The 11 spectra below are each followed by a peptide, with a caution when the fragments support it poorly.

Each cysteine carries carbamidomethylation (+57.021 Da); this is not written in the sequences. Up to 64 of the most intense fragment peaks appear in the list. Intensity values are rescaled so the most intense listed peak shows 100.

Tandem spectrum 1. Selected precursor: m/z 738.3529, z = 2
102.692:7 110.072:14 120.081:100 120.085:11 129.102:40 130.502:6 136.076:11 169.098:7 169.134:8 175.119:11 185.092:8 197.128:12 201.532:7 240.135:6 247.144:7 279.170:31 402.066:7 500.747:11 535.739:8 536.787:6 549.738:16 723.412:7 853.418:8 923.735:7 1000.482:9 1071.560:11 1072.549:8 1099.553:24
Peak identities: none
Peptide candidates: none found
Precursor neutral mass: 1474.691 Da

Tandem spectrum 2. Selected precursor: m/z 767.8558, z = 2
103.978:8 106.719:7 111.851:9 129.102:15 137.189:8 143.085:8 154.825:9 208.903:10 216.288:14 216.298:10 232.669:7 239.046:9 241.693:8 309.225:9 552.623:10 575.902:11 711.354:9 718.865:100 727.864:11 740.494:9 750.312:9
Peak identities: none
Peptide candidates: unassigned
Precursor neutral mass: 1533.697 Da

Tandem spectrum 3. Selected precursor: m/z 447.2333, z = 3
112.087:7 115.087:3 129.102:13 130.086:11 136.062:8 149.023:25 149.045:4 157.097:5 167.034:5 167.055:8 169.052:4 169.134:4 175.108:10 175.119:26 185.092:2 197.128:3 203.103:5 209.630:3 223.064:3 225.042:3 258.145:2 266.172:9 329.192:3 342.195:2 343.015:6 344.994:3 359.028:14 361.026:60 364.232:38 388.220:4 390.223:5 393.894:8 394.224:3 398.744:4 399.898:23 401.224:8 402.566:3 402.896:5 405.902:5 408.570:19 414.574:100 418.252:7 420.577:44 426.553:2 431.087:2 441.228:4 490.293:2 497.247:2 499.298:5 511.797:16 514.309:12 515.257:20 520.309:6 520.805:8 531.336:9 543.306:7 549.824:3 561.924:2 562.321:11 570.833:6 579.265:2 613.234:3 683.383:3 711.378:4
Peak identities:
imm R-NH3: 112.087
int. PV-CO: 169.134
a(2)+: 175.108
y(1)+: 175.119
b(2)-H2O+: 185.092
int. PV: 197.128
b(2)+: 203.103
y(3)++: 209.630
y(4)++: 266.172
y(6)++: 364.232
y(7)-H3PO4++: 398.744
y(3)-NH3+: 401.224
parent-H3PO4+++: 414.574
y(3)+: 418.252
parent-H2O+++: 441.228
y(4)-NH3+: 514.309
b(5)-H3PO4+: 515.257
y(9)-H3PO4++: 520.309
y(9)-H3PO4++ M+1: 520.805
y(4)+: 531.336
y(10)-H3PO4++: 570.833
b(5)+: 613.234
b(7)-H3PO4+: 711.378
Peptide candidates:
#1 TTSRS(ph)PVLSRR (high, 98%)
Modifications: phosphorylation on S5
Error: +0.9 ppm
Cleavages seen: 5 of 10
Precursor neutral mass: 1338.678 Da
Residues whose order the peaks leave open: S3-S5, P6-V7, S9-R10

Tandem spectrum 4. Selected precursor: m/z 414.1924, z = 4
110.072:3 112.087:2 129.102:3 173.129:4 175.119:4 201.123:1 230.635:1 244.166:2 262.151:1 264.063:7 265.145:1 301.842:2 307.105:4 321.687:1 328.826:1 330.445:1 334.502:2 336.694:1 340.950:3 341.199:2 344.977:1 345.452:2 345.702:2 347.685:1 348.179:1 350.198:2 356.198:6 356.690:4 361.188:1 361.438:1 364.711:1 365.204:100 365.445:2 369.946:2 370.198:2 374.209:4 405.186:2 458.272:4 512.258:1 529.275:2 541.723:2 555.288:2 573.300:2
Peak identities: none
Peptide candidates: no confident match
Precursor neutral mass: 1652.740 Da

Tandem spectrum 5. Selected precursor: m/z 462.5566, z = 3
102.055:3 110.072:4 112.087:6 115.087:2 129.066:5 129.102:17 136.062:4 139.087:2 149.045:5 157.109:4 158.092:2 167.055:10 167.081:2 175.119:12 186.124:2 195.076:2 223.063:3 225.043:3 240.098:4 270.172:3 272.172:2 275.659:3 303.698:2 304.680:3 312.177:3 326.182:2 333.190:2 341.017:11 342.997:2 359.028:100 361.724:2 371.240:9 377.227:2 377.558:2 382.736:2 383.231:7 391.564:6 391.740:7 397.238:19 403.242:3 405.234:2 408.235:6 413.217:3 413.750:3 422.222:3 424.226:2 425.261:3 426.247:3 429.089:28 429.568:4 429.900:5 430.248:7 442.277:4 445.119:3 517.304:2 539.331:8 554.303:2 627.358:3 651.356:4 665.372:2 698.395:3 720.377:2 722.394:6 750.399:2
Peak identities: none
Peptide candidates: unassigned
Precursor neutral mass: 1384.648 Da

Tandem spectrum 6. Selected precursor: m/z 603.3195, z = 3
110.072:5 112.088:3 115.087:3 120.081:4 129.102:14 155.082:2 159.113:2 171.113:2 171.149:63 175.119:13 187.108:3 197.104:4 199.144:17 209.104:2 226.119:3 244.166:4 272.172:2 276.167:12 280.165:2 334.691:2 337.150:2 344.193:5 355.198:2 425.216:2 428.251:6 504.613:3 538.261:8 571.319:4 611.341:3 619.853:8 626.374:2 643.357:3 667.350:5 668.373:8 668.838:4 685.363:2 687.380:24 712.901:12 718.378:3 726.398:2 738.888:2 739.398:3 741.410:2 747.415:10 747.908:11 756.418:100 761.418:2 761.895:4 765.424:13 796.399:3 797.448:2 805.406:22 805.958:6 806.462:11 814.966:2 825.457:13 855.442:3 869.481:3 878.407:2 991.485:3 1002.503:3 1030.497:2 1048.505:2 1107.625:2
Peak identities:
imm R-NH3: 112.088
int. PG: 155.082
int. VS-CO: 159.113
a(2)+: 171.149
y(1)+: 175.119
int. VS: 187.108
b(2)+: 199.144
y(2)+: 276.167
y(6)++: 344.193
b(4)-H2O+: 355.198
y(11)-H3PO4++: 619.853
y(11)++: 668.838
y(6)+: 687.380
y(13)-H3PO4++: 712.901
y(12)++: 718.378
y(13)++: 761.895
y(14)-H2O++: 796.399
y(14)++: 805.406
y(15)-H3PO4++: 805.958
y(8)-H3PO4+: 869.481
Peptide candidates:
#1 VVSSVNVRLS(ph)PGKETR (high, 98%)
Modifications: phosphorylation on S10
Error: +0.8 ppm
Cleavages seen: 7 of 15
Precursor neutral mass: 1806.937 Da
Residues whose order the peaks leave open: N6-S10, P11-E14

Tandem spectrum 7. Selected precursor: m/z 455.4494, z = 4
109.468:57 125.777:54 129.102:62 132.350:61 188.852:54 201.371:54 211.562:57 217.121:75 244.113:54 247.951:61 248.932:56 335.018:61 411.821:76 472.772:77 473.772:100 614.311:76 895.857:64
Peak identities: none
Peptide candidates: no peptide assigned
Precursor neutral mass: 1817.768 Da

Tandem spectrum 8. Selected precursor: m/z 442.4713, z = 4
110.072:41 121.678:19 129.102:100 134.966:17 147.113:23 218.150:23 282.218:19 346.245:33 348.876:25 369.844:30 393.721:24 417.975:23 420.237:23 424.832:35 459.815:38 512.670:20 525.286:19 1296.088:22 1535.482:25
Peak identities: none
Peptide candidates: no peptide assigned
Precursor neutral mass: 1765.856 Da

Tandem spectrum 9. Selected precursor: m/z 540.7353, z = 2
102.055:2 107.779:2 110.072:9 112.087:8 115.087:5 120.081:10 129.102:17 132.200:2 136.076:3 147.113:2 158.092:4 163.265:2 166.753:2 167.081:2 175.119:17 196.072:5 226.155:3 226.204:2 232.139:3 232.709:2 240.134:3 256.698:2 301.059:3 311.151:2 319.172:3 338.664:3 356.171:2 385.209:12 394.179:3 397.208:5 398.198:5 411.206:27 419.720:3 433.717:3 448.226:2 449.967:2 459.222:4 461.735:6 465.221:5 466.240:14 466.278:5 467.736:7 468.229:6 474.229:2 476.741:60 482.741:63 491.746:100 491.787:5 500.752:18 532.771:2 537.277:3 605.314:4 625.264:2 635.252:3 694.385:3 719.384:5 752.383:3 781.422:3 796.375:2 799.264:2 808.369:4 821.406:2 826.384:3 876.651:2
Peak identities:
imm R-NH3: 112.087
imm F: 120.081
y(1)-NH3+: 158.092
y(1)+: 175.119
y(2)+: 232.139
y(3)+: 319.172
y(6)++: 385.209
y(7)-H3PO4++: 419.720
y(4)-H2O+: 448.226
y(4)+: 466.240
parent-H3PO4++: 491.746
y(5)-NH3+: 605.314
y(6)-NH3+: 752.383
b(8)-H3PO4+: 808.369
Peptide candidates:
#1 GSS(ph)FRFSGR (fairly high, 95%)
Modifications: phosphorylation on S3
Error: +1.0 ppm
Cleavages seen: 5 of 8
Precursor neutral mass: 1079.456 Da
Residues whose order the peaks leave open: G1-S3, F4-R5

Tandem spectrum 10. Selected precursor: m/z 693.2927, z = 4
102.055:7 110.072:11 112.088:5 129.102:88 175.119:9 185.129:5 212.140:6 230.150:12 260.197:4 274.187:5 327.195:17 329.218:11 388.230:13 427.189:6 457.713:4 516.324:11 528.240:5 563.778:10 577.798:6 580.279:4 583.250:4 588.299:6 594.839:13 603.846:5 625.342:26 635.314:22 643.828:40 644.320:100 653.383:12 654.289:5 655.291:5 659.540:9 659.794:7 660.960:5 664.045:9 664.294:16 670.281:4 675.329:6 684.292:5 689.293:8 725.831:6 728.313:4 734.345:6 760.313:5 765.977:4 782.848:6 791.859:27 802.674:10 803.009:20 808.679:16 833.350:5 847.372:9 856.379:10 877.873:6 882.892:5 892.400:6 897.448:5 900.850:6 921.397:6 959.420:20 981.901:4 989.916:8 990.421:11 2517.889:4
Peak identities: none
Peptide candidates: unknown
Precursor neutral mass: 2769.142 Da

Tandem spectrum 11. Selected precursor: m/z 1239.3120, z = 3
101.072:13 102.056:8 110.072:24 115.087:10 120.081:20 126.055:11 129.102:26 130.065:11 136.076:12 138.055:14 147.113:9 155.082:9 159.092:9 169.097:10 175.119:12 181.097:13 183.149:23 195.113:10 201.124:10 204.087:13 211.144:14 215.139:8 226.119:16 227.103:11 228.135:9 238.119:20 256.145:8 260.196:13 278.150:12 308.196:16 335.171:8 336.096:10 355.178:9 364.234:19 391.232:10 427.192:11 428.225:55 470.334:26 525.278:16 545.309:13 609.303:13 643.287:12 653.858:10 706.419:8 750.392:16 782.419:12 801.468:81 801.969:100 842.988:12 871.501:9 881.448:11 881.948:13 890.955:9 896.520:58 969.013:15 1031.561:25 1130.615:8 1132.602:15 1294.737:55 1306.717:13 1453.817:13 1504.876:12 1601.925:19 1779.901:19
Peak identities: none
Peptide candidates: none found
Precursor neutral mass: 3714.914 Da

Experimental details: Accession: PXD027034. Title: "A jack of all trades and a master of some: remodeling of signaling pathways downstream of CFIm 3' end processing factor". Sample source (organism): Homo sapiens. Spectra from Q Exactive HF.